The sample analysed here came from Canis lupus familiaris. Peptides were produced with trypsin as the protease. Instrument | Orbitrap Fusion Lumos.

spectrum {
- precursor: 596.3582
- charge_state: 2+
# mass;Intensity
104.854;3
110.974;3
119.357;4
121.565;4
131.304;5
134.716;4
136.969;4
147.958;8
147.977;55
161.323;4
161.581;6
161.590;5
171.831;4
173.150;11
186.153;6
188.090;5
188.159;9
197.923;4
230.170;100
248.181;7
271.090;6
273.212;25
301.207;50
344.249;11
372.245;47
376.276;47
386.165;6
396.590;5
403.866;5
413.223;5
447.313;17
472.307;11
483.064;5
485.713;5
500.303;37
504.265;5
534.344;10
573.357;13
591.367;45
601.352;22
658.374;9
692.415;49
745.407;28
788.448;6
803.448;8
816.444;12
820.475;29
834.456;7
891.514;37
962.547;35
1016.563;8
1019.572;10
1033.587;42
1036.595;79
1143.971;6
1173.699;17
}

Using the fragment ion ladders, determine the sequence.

Precursor m/z = 596.3582, charge = 2+, neutral mass = 1190.702 Da.

In the y series, reading runs from the C-terminus and begins at water plus a proton (19.018):
y1 376.276: +357.258 = K(+229.16)
y2 447.313: +71.037 = A
y3 534.344: +87.031 = S
y4 591.367: +57.023 = G
y5 692.415: +101.048 = T
y6 820.475: +128.060 = Q
y7 891.514: +71.039 = A
Gap from the last y ion to MH+: 300.20 = A with the terminal +229.16

b series, reading in from the N-terminus, initial value a proton (1.007):
b1 301.207: +300.200 = A with the terminal +229.16
b2 372.245: +71.038 = A
b3 500.303: +128.058 = Q
b4 601.352: +101.049 = T
b5 658.374: +57.022 = G
b6 745.407: +87.033 = S
b7 816.444: +71.037 = A
Gap from the last b ion to MH+ - H2O: 357.25 = K(+229.16)

(+229.16)-AAQTGSAK(+229.16) matches; calculated mass 1190.702 Da.

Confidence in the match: firm
Peak assignments: 230.17 = whole tag, 273.21 = a1, 301.21 = b1, 344.25 = a2, 372.25 = b2, 376.28 = y1, 447.31 = y2, 472.31 = a3, 500.30 = b3, 534.34 = y3, 573.36 = y4-H2O, 591.37 = y4, 601.35 = b4, 658.37 = b5, 692.42 = y5, 745.41 = b6, 788.45 = a7, 803.45 = y6-NH3, 816.44 = b7, 820.48 = y6, 891.51 = y7